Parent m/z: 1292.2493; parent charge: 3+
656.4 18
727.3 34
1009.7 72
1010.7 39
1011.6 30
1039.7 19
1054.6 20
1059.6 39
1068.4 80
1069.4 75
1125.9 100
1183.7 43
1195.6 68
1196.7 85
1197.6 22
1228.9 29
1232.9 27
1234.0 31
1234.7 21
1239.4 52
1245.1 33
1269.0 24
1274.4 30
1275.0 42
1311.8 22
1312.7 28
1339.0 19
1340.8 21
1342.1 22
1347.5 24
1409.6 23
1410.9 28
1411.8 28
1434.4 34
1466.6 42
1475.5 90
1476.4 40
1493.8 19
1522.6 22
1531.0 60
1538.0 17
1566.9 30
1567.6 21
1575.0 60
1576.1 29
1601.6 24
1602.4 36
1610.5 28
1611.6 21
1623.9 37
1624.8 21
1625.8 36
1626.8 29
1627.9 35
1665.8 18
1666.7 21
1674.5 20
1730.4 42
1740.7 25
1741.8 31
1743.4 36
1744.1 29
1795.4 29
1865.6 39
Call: AAQEQQAAQGAEQAQDN[+0.9840]GPKDDNVVDADFKEVDEDK
Chance of being right: 65%
Alternative assignments: AAQEQQAAQGAEQAQDNGPKDDN[+0.9840]VVDADFKEVDEDK, 20%
Fragment matches for the leading candidate:
656.4: b6
727.3: b7
1009.7: y8
1010.7: y8 iso1
1039.7: y18²⁺
1054.6: b11
1068.4: y19²⁺
1125.9: y20²⁺
1195.6: y10
1234.0: b24²⁺
1245.1: y34³⁺
1269.0: y35³⁺
1311.8: b13
1340.8: b26²⁺
1409.6: y12
1475.5: y27²⁺
1493.8: b15-NH3
1575.0: y29²⁺
1610.5: y30²⁺
1625.8: b16
1626.8: b16 iso1
1674.5: y31²⁺
1740.7: b17
1741.8: b17 iso1

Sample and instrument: The sample derives from Clostridioides difficile 630. The study establishes 15N metabolic labeling for relative protein quantification in Clostridioides difficile 630Δerm. Cytosolic proteomes of cells grown in complex medium (BHI) and two minimal media (CDMM, CDCM), harvested in late exponential and early stationary phase in biological triplicates, were spiked with a 15N-labelled heavy standard and compared with label-free quantification (NSAF, LFQ). Recorded for this sample: strain: 630Δerm; material: cells; extract: cytosolic protein fraction; medium: brain heart infusion (BHI) complex medium; time: early stationary phase; internal standard: 15N-labelled cells grown on 15N-CDCM. Protein digestion was performed with trypsin. The peptide ions were fragmented by CID; the mass spectrometer was LTQ Orbitrap Velos. MS2 resolution: low (0.5 m/z tolerance).